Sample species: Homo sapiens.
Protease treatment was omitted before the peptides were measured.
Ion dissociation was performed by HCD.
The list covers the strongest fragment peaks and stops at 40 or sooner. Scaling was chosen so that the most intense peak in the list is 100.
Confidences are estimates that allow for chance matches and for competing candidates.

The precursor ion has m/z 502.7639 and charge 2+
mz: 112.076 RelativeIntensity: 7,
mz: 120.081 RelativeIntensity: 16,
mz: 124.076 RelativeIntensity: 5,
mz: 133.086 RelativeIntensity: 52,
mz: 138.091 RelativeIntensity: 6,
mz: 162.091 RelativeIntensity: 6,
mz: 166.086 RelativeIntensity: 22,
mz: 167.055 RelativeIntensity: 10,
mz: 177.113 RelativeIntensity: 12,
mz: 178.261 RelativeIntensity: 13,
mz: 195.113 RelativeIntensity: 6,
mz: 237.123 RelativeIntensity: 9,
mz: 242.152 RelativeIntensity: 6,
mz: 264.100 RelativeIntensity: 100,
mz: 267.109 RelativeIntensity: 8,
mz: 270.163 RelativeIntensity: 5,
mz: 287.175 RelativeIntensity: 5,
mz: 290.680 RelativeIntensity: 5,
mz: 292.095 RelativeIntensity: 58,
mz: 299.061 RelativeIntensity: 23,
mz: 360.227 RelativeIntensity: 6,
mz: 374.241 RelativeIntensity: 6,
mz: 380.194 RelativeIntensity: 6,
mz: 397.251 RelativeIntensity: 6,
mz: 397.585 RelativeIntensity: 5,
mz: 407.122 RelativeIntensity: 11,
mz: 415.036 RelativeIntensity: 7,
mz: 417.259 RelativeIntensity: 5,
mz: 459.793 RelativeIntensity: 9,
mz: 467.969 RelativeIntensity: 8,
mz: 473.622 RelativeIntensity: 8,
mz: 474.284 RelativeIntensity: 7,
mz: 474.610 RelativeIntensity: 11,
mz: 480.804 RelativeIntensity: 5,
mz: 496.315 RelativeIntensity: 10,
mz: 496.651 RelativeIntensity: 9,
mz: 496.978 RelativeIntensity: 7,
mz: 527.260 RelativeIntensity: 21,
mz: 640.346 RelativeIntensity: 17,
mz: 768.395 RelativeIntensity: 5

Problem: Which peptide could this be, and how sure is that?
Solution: HELFLQAF
Certainty: 0.99

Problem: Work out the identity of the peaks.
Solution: 120.081 is immonium F, 166.086 is y(1), 237.123 is y(2), 267.109 is b(2), 380.194 is b(3), 527.260 is b(4), 640.346 is b(5), 768.395 is b(6)

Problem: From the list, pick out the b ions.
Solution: b2, b3, b4, b5 and b6.

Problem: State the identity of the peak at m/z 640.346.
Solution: The peak at m/z 640.346 is assigned to b(5), which represents the first 5 residues (HELFL), charge 1+.

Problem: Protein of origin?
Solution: Polycomb protein SUZ12 (SUZ12, Q15022), residues 83 to 90.